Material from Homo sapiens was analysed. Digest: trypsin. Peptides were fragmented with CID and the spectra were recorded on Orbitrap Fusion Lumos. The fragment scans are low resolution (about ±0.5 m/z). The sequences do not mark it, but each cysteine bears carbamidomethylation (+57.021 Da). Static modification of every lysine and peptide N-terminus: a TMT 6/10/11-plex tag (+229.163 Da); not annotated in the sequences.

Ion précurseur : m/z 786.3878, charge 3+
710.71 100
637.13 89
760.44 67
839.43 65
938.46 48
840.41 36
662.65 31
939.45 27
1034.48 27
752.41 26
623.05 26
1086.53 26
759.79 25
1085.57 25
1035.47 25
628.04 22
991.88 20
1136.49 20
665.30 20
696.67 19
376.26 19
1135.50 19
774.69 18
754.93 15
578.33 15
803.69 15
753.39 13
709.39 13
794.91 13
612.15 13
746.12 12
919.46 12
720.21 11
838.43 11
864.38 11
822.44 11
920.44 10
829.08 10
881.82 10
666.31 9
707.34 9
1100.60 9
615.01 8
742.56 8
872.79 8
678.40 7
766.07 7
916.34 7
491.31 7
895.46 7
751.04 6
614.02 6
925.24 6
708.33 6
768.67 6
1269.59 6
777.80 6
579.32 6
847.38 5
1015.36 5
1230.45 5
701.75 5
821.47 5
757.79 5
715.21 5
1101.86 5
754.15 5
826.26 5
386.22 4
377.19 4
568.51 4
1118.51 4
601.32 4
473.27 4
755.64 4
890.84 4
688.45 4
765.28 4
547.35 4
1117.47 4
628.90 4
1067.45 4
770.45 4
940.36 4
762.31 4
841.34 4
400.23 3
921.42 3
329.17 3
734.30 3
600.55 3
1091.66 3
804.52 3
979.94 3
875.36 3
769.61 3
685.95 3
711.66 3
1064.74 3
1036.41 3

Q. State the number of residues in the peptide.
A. Peptide length = 17 residues.

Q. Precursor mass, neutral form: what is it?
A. In daltons, 2356.142, from (m/z − 1.00728) × 3.

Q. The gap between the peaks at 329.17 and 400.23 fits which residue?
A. The step is 71.06; alanine (A) has residue mass 71.04 and matches it.

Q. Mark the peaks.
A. 329.17: b1+ | 376.26: y1+ | 377.19: y1+ iso1 | 400.23: b2+ | 473.27: y2-H2O+ | 491.31: y2+ | 547.35: b3+ | 578.33: y3+ | 579.32: y3+ iso1 | 612.15: y9++ | 637.13: b9++ | 662.65: y10++ | 665.30: y4+ | 666.31: y4+ iso1 | 707.34: b4+ | 710.71: b10++ | 720.21: y11++ | 752.41: y5+ | 753.39: y5+ iso1 | 759.79: b11++ | 803.69: b12++ | 821.47: y6-H2O+ | 822.44: y6-NH3+ | 839.43: y6+ | 840.41: y6+ iso1 | 919.46: b6+ | 938.46: y7+ | 939.45: y7+ iso1 | 991.88: b16++ | 1034.48: b7+ | 1085.57: y8+ | 1135.50: b8+

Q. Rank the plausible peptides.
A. VAFCPDDTHFVSSSSDK [0.99]

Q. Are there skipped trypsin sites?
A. Zero.

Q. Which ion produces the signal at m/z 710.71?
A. That's b10++ at m/z 710.71, in other words the first 10 residues (VAFCPDDTHF), charge 2+.